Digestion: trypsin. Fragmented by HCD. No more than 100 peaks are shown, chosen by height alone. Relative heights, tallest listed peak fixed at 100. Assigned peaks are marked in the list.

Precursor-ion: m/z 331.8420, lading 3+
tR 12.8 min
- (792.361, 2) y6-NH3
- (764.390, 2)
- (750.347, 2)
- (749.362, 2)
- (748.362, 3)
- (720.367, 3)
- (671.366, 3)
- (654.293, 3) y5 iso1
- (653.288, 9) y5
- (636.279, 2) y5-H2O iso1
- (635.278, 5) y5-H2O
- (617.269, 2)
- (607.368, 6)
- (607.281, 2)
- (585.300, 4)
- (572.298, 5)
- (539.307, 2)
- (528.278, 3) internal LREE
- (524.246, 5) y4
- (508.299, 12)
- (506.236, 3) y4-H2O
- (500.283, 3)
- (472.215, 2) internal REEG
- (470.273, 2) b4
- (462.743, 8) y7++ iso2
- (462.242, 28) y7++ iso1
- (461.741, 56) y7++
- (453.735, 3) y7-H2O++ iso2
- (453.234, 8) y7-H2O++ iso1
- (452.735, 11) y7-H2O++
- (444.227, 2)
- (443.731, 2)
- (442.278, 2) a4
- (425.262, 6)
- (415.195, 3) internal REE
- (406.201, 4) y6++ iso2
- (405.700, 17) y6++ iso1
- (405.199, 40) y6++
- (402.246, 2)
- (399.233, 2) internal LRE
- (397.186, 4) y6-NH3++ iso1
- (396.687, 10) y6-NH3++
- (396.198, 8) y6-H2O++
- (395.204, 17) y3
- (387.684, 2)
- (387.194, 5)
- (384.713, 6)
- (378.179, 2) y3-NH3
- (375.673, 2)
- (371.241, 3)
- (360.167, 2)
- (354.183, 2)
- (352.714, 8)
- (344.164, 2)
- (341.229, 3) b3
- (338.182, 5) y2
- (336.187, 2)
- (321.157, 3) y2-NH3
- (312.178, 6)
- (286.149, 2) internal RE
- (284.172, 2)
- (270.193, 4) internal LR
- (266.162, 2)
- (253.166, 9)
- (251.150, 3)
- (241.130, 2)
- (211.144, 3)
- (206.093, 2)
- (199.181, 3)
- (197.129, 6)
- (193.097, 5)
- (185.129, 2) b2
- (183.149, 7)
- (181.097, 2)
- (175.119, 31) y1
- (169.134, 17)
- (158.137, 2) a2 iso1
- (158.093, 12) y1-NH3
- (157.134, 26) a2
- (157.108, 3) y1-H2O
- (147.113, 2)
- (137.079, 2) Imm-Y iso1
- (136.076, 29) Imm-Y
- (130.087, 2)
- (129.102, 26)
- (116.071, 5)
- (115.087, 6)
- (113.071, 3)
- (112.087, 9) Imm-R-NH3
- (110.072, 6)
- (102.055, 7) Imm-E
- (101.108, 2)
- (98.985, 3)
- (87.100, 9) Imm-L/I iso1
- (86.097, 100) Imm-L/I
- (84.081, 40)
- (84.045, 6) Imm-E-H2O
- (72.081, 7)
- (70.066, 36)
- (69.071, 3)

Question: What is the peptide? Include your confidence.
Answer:
1) ALREEGYR - near certain

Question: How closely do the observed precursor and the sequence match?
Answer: The error is +0.2 ppm, given a calculated m/z of 331.8419.